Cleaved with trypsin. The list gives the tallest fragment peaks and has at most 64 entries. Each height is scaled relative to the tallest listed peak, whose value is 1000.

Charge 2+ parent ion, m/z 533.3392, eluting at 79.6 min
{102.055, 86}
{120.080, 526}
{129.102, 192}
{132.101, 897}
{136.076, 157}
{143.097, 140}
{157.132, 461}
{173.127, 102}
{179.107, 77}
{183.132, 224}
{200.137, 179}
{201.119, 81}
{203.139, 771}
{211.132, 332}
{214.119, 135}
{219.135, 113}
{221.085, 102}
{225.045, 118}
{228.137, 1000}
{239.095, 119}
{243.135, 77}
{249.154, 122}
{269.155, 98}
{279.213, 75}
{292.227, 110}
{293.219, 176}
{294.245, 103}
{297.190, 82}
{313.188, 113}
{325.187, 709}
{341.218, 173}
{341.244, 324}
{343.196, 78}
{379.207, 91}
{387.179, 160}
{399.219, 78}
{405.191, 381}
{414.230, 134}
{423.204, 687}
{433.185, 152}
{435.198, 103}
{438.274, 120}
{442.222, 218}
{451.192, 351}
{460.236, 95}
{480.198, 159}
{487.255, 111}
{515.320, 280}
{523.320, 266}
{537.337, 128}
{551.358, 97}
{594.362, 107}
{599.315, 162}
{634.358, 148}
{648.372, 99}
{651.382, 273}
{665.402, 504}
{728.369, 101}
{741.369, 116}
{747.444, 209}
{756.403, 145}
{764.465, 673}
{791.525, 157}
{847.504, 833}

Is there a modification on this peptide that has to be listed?
No modifications to list.

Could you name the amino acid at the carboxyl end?
Leucine or isoleucine (L/I)

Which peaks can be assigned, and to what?
y_1 132.101; a_2 200.137; y_2 203.139; b_2 228.137; int. NVV 313.188; int. NIP 325.187; b_3 341.218; b_4 438.274; y_5 515.320; b_5 551.358; int. PINVVA 594.362; b_6-NH3 648.372; b_6 665.402; b_7-NH3 747.444; b_7 764.465

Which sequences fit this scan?
LNIPINVVAL
Estimated probability: 99%

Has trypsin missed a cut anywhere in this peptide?
Zero missed sites.

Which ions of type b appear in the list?
b2, b3, b4, b5, b6 and b7.

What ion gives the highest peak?
You are looking at b_2 at m/z 228.137, which corresponds to the first 2 residues (LN), charge 1+.

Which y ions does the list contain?
y1, y2 and y5.